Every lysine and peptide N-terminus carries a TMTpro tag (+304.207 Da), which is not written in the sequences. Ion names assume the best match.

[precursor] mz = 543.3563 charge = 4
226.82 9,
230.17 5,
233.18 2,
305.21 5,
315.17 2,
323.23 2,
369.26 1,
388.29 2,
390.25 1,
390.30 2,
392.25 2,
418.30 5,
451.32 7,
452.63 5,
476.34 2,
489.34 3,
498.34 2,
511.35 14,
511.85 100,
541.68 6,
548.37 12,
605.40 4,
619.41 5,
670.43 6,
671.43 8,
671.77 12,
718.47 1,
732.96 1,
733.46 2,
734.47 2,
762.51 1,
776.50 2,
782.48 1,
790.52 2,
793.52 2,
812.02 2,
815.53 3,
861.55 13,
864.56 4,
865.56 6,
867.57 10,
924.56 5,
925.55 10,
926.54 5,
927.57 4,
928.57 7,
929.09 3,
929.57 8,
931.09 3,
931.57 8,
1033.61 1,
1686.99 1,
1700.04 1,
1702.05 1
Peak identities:
y1 +K 451.32
y2 +P 548.37
y3 +A 619.41
y4 +V 718.47
y5 +P 815.53
b1^2 +K 369.26
b4^3 +GKE 452.63
b6^2 +PV 776.50
b7^2 +A 812.02
b7^3 541.68
whole tag 305.21
Peptide: KGKEPVAPK
Confidence: highly likely
PTMs: only the fixed ones | Molecular formula: C75[13C]28H176N16[15N]8O24 | Mass error: -1.4 ppm | Share of listed intensity explained: 14% | Bond coverage: 6 of 8 | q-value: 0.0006 | Protein: Citrate synthase (citZ, Q6MQB4) | Protein positions: 146-154 | Neutral mass: 2169.396 Da

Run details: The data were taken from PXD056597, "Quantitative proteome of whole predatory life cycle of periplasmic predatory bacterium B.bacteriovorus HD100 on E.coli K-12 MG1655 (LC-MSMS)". The sample was obtained from Bdellovibrio bacteriovorus HD100. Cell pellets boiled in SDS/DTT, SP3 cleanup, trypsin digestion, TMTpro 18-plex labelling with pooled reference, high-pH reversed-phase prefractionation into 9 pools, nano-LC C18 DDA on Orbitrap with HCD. The sample: strain: HD100 and K-12 MG1655; material: cell pellet; genotype: wild type; medium: Ca/HEPES buffer. Digestion enzyme: trypsin. Measurements were performed with Orbitrap Fusion Lumos as the instrument.